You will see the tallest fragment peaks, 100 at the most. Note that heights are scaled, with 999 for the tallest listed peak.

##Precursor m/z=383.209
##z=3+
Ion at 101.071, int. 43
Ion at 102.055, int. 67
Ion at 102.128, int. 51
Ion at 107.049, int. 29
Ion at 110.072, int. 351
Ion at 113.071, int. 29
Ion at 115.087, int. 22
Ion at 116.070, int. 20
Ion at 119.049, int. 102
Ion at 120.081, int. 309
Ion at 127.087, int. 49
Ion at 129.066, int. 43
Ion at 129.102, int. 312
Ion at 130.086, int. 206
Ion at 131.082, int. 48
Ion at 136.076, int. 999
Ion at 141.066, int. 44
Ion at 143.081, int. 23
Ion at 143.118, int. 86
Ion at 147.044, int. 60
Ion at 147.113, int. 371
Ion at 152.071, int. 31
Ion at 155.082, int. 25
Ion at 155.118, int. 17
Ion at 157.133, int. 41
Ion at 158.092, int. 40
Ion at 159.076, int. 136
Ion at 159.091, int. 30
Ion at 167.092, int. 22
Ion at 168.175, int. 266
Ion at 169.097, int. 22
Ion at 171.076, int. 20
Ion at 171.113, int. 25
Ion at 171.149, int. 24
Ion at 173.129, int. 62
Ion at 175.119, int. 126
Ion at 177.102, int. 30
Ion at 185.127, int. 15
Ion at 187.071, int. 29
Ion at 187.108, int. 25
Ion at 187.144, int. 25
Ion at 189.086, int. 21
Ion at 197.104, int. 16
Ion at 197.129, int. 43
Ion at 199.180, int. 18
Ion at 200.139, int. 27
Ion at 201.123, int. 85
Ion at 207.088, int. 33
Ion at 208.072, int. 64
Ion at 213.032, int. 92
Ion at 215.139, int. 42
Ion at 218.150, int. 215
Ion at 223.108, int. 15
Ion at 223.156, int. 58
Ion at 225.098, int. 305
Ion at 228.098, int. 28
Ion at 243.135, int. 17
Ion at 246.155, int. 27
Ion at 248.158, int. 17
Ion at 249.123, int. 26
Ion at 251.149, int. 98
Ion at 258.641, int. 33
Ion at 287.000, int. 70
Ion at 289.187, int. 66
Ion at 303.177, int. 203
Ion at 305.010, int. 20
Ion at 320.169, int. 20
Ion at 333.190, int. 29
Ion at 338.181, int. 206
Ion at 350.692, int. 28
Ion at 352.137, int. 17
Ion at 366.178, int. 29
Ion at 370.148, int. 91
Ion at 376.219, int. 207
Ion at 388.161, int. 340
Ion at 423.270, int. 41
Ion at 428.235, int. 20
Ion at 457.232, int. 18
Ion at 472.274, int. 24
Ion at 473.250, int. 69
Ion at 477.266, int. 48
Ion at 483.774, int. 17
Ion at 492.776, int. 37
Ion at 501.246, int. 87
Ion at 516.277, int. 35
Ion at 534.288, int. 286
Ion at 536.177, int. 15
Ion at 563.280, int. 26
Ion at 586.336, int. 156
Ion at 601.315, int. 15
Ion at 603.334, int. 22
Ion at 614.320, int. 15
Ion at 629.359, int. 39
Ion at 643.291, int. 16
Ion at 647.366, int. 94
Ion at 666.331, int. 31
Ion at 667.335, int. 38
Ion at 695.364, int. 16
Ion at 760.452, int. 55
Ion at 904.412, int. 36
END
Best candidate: YSHLIGTSAAK - confident, 99%
PTMs: none
Share of listed intensity explained: 64%
Taxon: Danio rerio
Residues whose order the peaks leave open: S2-H3
Peak identities: immonium H = 110.072 | int(AA-CO) = 115.087 | y1-H2O = 129.102 | y1-NH3 = 130.086 | int(GT-CO) = 131.082 | immonium Y = 136.076 | int(GT-H2O) = 141.066 | int(AA) = 143.081 | int(IG-CO) = 143.118 | y1 = 147.113 | int(GT) = 159.076 | int(TS-H2O) = 171.076 | int(IG) = 171.113 | int(TS) = 189.086 | int(SH-CO) = 197.104 | y2-H2O = 200.139 | y2-NH3 = 201.123 | int(SH-H2O) = 207.088 | y2 = 218.150 | a2 = 223.108 | int(HL-CO) = 223.156 | int(SH) = 225.098 | int(HL) = 251.149 | y6-H2O++ = 258.641 | y3 = 289.187 | int(SHL-H2O) = 320.169 | int(SHL) = 338.181 | b3-H2O = 370.148 | y4 = 376.219 | b3 = 388.161 | a4 = 473.250 | y5 = 477.266 | y10-H2O++ = 483.774 | y10++ = 492.776 | b4 = 501.246 | y6-H2O = 516.277 | y6 = 534.288 | y7-H2O = 629.359 | y7 = 647.366 | y8 = 760.452

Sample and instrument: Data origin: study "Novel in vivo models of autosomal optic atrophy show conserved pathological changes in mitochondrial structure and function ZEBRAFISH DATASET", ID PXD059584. The sample was obtained from Danio rerio. Experimental condition: material: larval heads. Proteins were digested with trypsin. Note that the instrument was Q Exactive. Fragment peaks have been charge-reduced to 1+ wherever their charge could be determined.